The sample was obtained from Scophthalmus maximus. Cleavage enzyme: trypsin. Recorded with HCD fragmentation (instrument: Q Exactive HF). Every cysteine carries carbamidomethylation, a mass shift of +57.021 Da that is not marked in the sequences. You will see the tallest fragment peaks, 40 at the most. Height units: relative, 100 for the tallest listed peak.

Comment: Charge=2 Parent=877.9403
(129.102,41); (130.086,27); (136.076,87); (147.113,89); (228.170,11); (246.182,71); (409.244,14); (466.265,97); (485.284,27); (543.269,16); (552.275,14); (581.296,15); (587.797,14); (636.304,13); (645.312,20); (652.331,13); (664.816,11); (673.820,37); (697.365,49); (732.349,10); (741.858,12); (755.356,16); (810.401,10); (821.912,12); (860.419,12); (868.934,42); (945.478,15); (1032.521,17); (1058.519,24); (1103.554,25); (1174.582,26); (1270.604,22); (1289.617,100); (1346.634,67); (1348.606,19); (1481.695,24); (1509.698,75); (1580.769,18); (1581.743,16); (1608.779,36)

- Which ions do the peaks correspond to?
  147.113 y1 +K
246.182 y2 +V
409.244 y3 +Y
466.265 y4 +G
581.296 y5 +D
652.331 y6 +A
810.401 y8 +SA
1058.519 y10 +TF
1270.604 y12 +PD
485.284 b5
697.365 b7 +PD
945.478 b9 +TF
1032.521 b10 +S
1103.554 b11 +A
552.275 b11^2
1174.582 b12 +A
587.797 b12^2
1289.617 b13 +D
645.312 b13^2
1346.634 b14 +G
673.820 b14^2
1509.698 b15 +Y
755.356 b15^2
1608.779 b16 +V
129.102 y1-18
130.086 y1-17
228.170 y2-18
543.269 b11-18^2
636.304 b13-18^2
664.816 b14-18^2
1481.695 a15
1580.769 a16
868.934 precursor-18^2
136.076 immonium Y

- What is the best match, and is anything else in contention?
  {"ASGLRPDTFSAADGYVK": "99%"}

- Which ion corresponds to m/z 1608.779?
  m/z 1608.779, ion b16, the first 16 residues (ASGLRPDTFSAADGYV), charge 1+.

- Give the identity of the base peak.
  It is b13 at m/z 1289.617: the first 13 residues (ASGLRPDTFSAAD), charge 1+.